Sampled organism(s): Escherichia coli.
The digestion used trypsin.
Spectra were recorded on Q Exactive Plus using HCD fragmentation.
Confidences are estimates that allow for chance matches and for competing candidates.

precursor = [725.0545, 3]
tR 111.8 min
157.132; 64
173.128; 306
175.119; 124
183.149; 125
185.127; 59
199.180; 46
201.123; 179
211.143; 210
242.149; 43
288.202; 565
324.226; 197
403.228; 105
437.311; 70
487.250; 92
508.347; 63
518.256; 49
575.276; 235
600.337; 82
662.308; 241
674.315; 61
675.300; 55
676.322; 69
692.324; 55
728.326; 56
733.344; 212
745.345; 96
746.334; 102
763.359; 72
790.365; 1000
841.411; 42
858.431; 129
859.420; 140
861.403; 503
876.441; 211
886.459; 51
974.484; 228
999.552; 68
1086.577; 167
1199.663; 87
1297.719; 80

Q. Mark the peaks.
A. internal AI-CO (157.132) | a2 (173.128) | y1 (175.119) | internal IP-CO (183.149) | internal AI (185.127) | b2 (201.123) | internal IP (211.143) | internal IAG (242.149) | y2 (288.202) | internal IPL (324.226) | y3 (403.228) | internal IPLI (437.311) | internal PLIIA (508.347) | y4 (518.256) | y5 (575.276) | y6 (662.308) | b6-H2O (674.315) | b6-NH3 (675.300) | b6 (692.324) | y7 (733.344) | b7-H2O (745.345) | b7-NH3 (746.334) | b7 (763.359) | y8 (790.365) | b8-H2O (858.431) | b8-NH3 (859.420) | y9 (861.403) | b8 (876.441) | y10 (974.484) | b10 (1086.577) | b11 (1199.663)

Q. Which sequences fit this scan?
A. TVYDNVAIPLIIAGASGDDIR (confident, 99%)

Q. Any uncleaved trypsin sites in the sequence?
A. Zero missed sites.

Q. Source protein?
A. Cell division ATP-binding protein FtsE (ftsE, P0A9R9), residues 95 to 115.

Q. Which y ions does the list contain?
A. y1, y2, y3, y4, y5, y6, y7, y8, y9 and y10.

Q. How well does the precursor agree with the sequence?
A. The theoretical m/z is 725.0548, which gives an error of -0.4 ppm.